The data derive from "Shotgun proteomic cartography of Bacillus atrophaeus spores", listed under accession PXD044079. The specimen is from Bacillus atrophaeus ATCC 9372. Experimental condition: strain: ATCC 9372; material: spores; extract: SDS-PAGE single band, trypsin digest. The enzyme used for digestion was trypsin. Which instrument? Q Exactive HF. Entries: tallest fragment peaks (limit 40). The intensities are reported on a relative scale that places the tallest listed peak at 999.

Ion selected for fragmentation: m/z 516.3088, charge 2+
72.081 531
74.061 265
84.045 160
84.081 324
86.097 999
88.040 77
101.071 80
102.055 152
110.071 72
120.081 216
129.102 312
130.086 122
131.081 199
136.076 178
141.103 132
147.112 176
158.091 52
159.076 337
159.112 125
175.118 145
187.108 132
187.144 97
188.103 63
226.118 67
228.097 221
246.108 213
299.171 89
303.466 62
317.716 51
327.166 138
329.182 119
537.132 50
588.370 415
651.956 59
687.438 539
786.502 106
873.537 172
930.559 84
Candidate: TGSVVSQLLK - almost certain, 99%
Modified residues: none
Calculated monoisotopic mass: 1030.6023 Da
Intensity explained: 79%
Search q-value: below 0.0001
From protein: Hydrolase (BATR1942_12780, A0ABM5M017)
Location: 223-232
Neutral mass: 1030.603 Da
Residues the ladder does not order: S6-L9
Explained peaks:
* 72.081 = V immonium
* 74.061 = a1
* 84.045 = Q-17 immonium
* 84.081 = K-17 immonium
* 86.097 = L/I immonium
* 101.071 = Q immonium
* 129.102 = y1-18
* 130.086 = y1-17
* 131.081 = a2
* 147.112 = y1
* 159.076 = b2
* 159.112 = internal SV-28
* 187.108 = internal SV
* 228.097 = b3-18
* 246.108 = b3
* 327.166 = b4-18
* 329.182 = internal SQL
* 588.370 = y5
* 687.438 = y6
* 786.502 = y7
* 873.537 = y8
* 930.559 = y9